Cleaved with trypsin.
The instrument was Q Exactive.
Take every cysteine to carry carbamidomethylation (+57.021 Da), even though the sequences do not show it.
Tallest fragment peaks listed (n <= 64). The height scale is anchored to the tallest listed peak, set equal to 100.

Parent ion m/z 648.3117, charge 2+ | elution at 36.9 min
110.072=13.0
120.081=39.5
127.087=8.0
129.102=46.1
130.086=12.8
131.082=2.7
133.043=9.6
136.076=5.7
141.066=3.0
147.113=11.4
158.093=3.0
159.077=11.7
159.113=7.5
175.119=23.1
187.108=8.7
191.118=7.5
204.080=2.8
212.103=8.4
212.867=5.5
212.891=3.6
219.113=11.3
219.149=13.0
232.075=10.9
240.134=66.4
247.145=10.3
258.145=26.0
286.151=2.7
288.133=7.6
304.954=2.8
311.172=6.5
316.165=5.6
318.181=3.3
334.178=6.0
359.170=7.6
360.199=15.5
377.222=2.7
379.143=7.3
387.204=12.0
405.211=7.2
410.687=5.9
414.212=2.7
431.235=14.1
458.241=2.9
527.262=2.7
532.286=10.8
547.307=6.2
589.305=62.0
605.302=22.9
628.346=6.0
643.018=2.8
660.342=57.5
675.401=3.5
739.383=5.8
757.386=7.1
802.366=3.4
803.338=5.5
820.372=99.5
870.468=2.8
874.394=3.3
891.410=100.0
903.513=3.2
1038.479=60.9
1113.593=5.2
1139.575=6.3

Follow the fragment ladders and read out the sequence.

The precursor ion (m/z 648.3117, charge 2+) has a neutral mass of 1294.609 Da.

The y ladder begins at 19.018 (water plus a proton) and is read from the C-terminus:
y1 175.119: +156.101 = R
y3 360.199: +185.080 = perhaps A + N, or G + Q (order unknown)
y4 431.235: +71.036 = A
y5 532.286: +101.051 = T
y6 589.305: +57.019 = G
y7 660.342: +71.037 = A
y8 820.372: +160.030 = C(+57.02)
y9 891.410: +71.038 = A
y10 1038.479: +147.069 = F
Mass difference, last y ion to MH+: 257.14 = perhaps E + K, or R + T (order unknown)

b series, N-terminal residue first, counted from a proton (1.007):
b2 159.077: +158.070 = perhaps A + S, or G + T (order unknown)
b3 258.145: +99.068 = V
b4 405.211: +147.066 = F

The steps fix [gap 158.070]VFACAGTA[gap 185.080]R, where a mass stands for residues that they leave open.

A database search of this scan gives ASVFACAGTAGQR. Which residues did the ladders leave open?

- AS: calculated 158.069, observed 158.070
- GQ: calculated 185.080, observed 185.080
Its calculated mass is 1294.609 Da, and the precursor gives 1294.609.

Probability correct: 99%
Peak labels: imm. F = 120.08; a2 = 131.08; imm. C(cam) = 133.04; b2-H2O = 141.07; y1-NH3 = 158.09; b2 = 159.08; internal SV-CO = 159.11; y1 = 175.12; internal SV = 187.11; internal FA-CO = 191.12; internal AC-CO = 204.08; internal FA = 219.11; internal VF-CO = 219.15; internal AC = 232.08; b3-H2O = 240.13; internal VF = 247.15; b3 = 258.15; y2-NH3 = 286.15; internal SVF-H2O = 316.17; internal VFA = 318.18; internal SVF = 334.18; y3 = 360.20; internal FAC = 379.14; b4-H2O = 387.20; b4 = 405.21; y8 2+ = 410.69; y4-NH3 = 414.21; y4 = 431.24; b5-H2O = 458.24; y5 = 532.29; y6 = 589.31; y7 = 660.34; y8-H2O = 802.37; y8 = 820.37; y9 = 891.41; y10 = 1038.48